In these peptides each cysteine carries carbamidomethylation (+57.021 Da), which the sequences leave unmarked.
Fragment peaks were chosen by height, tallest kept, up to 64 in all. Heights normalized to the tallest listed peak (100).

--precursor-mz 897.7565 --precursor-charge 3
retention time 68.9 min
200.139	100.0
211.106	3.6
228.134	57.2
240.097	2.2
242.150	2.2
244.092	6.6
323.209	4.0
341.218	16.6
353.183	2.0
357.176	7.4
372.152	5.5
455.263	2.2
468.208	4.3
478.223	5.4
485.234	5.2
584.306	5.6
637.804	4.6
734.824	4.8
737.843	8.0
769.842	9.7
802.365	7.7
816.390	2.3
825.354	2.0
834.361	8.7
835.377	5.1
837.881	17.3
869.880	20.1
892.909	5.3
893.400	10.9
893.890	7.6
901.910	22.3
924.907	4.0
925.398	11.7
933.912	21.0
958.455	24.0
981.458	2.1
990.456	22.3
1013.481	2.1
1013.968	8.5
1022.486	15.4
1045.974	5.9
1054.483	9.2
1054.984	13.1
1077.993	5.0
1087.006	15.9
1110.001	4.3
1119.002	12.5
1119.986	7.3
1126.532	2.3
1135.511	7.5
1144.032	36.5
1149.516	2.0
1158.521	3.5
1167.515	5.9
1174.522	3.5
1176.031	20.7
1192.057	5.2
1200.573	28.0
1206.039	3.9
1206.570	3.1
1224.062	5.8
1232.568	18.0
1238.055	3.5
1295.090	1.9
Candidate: NILNEQLQAEAEM[Oxidation]VEEARETSDR 0.90
Monoisotopic mass: 2690.2454 Da | Precursor error: +0.9 ppm | Backbone bonds with an ion: 10 of 22 | Protein: Myosin motor domain-containing protein (DPMN_026642, A0A9D4RDQ0) | Protein positions: 783-805 | Neutral mass: 2690.248 Da | Order not fixed by the main ion series: N1-I2, A11-E19, T20-R23
Fragment assignments:
200.139	100.0 = a2
211.106	3.6 = b2-NH3
228.134	57.2 = b2
240.097	2.2 = unassigned
242.150	2.2 = internal QL
244.092	6.6 = internal NE
323.209	4.0 = b3-H2O
341.218	16.6 = b3
353.183	2.0 = unassigned
357.176	7.4 = internal LNE
372.152	5.5 = internal NEQ
455.263	2.2 = b4
468.208	4.3 = unassigned
478.223	5.4 = y4
485.234	5.2 = internal LNEQ
584.306	5.6 = b5
637.804	4.6 = unassigned
734.824	4.8 = unassigned
737.843	8.0 = y13-CH4SO(2+)
769.842	9.7 = y13(2+)
802.365	7.7 = y14-CH4SO(2+)
816.390	2.3 = y7-H2O
825.354	2.0 = y14-H2O(2+)
834.361	8.7 = y14(2+)
835.377	5.1 = unassigned
837.881	17.3 = y15-CH4SO(2+)
869.880	20.1 = y15(2+)
892.909	5.3 = unassigned
893.400	10.9 = unassigned
893.890	7.6 = unassigned
901.910	22.3 = y16-CH4SO(2+)
924.907	4.0 = y16-H2O(2+)
925.398	11.7 = y16-NH3(2+)
933.912	21.0 = y16(2+)
958.455	24.0 = y17-CH4SO(2+)
981.458	2.1 = y17-H2O(2+)
990.456	22.3 = y17(2+)
1013.481	2.1 = unassigned
1013.968	8.5 = unassigned
1022.486	15.4 = y18-CH4SO(2+)
1045.974	5.9 = y18-NH3(2+)
1054.483	9.2 = y18(2+)
1054.984	13.1 = y18(2+) M+1
1077.993	5.0 = unassigned
1087.006	15.9 = y19-CH4SO(2+)
1110.001	4.3 = y19-H2O(2+)
1119.002	12.5 = y19(2+)
1119.986	7.3 = unassigned
1126.532	2.3 = unassigned
1135.511	7.5 = unassigned
1144.032	36.5 = y20-CH4SO(2+)
1149.516	2.0 = unassigned
1158.521	3.5 = unassigned
1167.515	5.9 = y20-NH3(2+)
1174.522	3.5 = y10-NH3
1176.031	20.7 = y20(2+)
1192.057	5.2 = unassigned
1200.573	28.0 = y21-CH4SO(2+)
1206.039	3.9 = unassigned
1206.570	3.1 = unassigned
1224.062	5.8 = y21-NH3(2+)
1232.568	18.0 = y21(2+)
1238.055	3.5 = unassigned
1295.090	1.9 = unassigned

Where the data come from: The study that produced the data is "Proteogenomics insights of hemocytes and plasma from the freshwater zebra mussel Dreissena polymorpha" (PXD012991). Species: Dreissena polymorpha. The digest was prepared with trypsin. The mass spectrometer used for acquisition was Q Exactive.